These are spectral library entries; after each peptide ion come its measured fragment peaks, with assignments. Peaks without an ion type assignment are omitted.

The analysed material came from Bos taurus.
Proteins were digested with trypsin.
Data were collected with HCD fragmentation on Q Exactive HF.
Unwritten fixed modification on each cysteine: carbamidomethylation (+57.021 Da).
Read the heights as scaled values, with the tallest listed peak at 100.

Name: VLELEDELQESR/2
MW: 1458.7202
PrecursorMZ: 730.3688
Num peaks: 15
157.109 9 y1-H2O
158.093 11 y1-NH3
175.119 100 y1
185.165 48 a2
213.160 43 b2
262.150 15 y2
342.202 60 b3
391.194 10 y3
519.256 9 y4
632.331 11 y5
761.379 13 y6
876.403 26 y7
1005.448 35 y8
1118.536 29 y9
1247.564 30 y10
Reliability: very strong

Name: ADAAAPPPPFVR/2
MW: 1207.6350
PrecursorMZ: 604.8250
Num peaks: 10
175.119 45 y1
187.070 14 b2
258.107 55 b3
274.187 21 y2
329.146 33 b4
405.237 24 y7++
615.359 17 y5
712.413 26 y6
809.466 100 y7
880.493 7 y8
Reliability: very strong